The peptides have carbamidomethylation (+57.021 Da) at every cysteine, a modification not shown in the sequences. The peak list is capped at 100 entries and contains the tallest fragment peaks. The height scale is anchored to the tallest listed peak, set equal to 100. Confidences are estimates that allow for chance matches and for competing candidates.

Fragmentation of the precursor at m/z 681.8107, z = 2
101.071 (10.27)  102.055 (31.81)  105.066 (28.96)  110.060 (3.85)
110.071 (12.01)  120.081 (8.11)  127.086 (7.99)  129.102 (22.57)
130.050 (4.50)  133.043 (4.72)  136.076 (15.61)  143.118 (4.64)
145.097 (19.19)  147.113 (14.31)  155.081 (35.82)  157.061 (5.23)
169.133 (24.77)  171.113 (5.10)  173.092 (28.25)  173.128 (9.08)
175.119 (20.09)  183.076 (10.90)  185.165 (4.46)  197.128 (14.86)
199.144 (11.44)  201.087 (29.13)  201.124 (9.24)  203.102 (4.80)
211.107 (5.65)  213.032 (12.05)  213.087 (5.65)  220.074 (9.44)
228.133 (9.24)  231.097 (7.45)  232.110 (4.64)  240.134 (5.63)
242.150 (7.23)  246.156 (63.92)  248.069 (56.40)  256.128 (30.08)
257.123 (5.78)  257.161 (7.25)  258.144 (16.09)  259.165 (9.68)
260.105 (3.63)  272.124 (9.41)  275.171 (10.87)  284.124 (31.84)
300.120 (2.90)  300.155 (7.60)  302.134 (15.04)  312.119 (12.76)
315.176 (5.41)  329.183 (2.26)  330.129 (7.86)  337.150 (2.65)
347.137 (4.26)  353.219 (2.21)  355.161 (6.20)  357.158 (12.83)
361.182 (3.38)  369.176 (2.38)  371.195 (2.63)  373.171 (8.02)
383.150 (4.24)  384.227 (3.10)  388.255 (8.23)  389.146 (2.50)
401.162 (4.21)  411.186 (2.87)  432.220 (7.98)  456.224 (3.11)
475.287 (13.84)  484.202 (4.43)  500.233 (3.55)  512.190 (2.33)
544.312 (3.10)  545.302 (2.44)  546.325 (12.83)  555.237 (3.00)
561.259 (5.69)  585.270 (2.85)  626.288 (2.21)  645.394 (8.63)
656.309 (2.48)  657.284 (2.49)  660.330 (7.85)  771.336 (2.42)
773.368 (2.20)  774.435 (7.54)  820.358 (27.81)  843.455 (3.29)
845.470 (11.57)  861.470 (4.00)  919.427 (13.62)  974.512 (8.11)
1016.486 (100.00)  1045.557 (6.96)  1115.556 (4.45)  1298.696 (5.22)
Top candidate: SCVPVCVEADAR
How sure: 99%
Modifications: only the fixed ones; Elemental formula: C54H91N17O20S2; Monoisotopic mass: 1361.6068 Da; Mass error: +0.1 ppm; Matched intensity: 35%; Bond coverage: 10 of 11; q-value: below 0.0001; Protein's organism: Schistosoma mansoni; Residues the ladder does not order: S1-C2
Peak labels:
y9	1016.486
y2	246.156
b2	248.069
imm E	102.055
y7	820.358
y1	175.119
y8	919.427
internal CVP	357.158
a2	220.074
y4	432.220
y6	660.330
internal VEA	300.155
y5	561.259
imm C(cam)	133.043
y10	1115.556
b3	347.137
y9-NH3²⁺	500.233
y3	361.182
internal CVPV	456.224
internal PVCVE	585.270
internal CVE	389.146
internal PVCVEA	656.309

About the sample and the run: Sample: Schistosoma mansoni. Conditions of this sample: material: male posterior third (back end); time: adult, 45 days after mouse infection; sex: male. The protease here was trypsin.